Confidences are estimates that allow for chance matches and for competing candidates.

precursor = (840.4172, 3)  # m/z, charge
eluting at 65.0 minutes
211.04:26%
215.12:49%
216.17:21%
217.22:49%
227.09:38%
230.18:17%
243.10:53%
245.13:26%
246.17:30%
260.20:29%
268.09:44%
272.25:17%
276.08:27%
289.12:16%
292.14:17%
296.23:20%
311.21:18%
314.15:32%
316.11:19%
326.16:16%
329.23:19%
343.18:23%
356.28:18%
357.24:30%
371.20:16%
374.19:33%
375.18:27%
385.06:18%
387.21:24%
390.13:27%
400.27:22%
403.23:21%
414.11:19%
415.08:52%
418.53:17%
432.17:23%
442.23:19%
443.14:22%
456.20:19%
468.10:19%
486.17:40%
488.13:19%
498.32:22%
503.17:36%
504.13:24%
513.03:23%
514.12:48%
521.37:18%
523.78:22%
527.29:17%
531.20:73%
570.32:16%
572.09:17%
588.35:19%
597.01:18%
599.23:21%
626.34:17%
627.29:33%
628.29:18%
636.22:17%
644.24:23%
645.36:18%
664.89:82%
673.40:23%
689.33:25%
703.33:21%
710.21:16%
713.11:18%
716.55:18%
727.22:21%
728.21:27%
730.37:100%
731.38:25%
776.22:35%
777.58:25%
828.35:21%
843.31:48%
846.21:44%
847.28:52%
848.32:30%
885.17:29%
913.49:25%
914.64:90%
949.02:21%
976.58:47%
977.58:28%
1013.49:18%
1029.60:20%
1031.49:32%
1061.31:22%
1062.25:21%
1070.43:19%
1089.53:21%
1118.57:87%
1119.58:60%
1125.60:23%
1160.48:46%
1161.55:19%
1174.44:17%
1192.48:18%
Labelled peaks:
y2: 246.17
y4: 488.13
y6: 673.40
y7: 730.37
y8: 843.31
y9: 914.64
y11: 1118.57
y13^2+: 664.89
y16^2+: 846.21
b4: 415.08
b5: 514.12
b6: 627.29
b11-NH3: 1174.44
a3: 316.11
b6 iso1: 628.29
y7 iso1: 731.38
y11 iso1: 1119.58
Peptide matches:
- (-17.03)-QTMAVISDM(+15.99)SQPLGFAIGNALEVK (prob. 85%)
- GGTEVHFGEFGIQALEASWITNR (prob. 5%)
Chemical formula: C110H179N27O36S2; Calculated monoisotopic mass: 2518.2447 Da; Mass error: -5.9 ppm; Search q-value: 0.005; Source protein: Pyrimidine-nucleoside phosphorylase (pdp, P39142); Residues: 231-254; Organism: Bacillus subtilis; Stretches of unproven order: Q1-A4, S7-D8, M9-Q11, P12-L13, G14-F15, N19-A20, L21-E22, V23-K24

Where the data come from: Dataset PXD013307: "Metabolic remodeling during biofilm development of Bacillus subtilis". Sample: Bacillus subtilis subsp. subtilis NCIB 3610 = ATCC 6051 = DSM 10. Sample details: strain: NCIB 3610; material: pellicle biofilm cells; time: 32 h. Proteolytic enzyme: trypsin. The data were collected using HCD fragmentation. Low-resolution MS/MS; allow 0.5 m/z on fragment masses.